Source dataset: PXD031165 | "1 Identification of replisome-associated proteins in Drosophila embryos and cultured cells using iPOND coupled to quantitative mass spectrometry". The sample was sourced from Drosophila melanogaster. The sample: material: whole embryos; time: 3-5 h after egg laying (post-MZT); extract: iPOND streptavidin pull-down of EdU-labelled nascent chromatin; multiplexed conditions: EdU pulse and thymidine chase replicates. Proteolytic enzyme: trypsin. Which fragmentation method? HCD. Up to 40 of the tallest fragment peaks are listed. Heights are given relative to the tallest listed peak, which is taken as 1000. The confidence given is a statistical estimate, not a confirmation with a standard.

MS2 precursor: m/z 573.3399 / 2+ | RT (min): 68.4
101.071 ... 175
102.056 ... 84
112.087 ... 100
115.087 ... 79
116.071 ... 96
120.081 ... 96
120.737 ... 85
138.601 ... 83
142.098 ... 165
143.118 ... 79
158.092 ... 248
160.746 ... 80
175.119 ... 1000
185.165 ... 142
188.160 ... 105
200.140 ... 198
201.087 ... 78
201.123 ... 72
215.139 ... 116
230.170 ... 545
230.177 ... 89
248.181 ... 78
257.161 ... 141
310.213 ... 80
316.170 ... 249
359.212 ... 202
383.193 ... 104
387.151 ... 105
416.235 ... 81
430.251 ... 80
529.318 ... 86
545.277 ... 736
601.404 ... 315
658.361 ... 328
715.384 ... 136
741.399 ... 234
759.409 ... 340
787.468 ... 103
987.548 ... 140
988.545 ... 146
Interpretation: [TMT6plex]-EADLTIVR 0.99
Modifications: a TMT 6/10/11-plex tag on the N-terminus | Calculated monoisotopic mass: 1144.6655 Da | Backbone bonds with an ion: 6 of 7 | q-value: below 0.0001 | Measured neutral mass: 1144.665 Da | Residues the ladder does not order: I6-V7
Labelled peaks:
101.071 ... 175 = n/a
102.056 ... 84 = immonium E
112.087 ... 100 = immonium R-NH3
115.087 ... 79 = n/a
116.071 ... 96 = n/a
120.081 ... 96 = n/a
120.737 ... 85 = n/a
138.601 ... 83 = n/a
142.098 ... 165 = n/a
143.118 ... 79 = n/a
158.092 ... 248 = y1-NH3
160.746 ... 80 = n/a
175.119 ... 1000 = y1
185.165 ... 142 = n/a
188.160 ... 105 = n/a
200.140 ... 198 = n/a
201.087 ... 78 = n/a
201.123 ... 72 = n/a
215.139 ... 116 = internal LT
230.170 ... 545 = whole tag
230.177 ... 89 = n/a
248.181 ... 78 = n/a
257.161 ... 141 = y2-NH3
310.213 ... 80 = n/a
316.170 ... 249 = n/a
359.212 ... 202 = b1
383.193 ... 104 = n/a
387.151 ... 105 = n/a
416.235 ... 81 = n/a
430.251 ... 80 = b2
529.318 ... 86 = n/a
545.277 ... 736 = b3
601.404 ... 315 = y5
658.361 ... 328 = b4
715.384 ... 136 = n/a
741.399 ... 234 = b5-H2O
759.409 ... 340 = b5
787.468 ... 103 = y7
987.548 ... 140 = n/a
988.545 ... 146 = n/a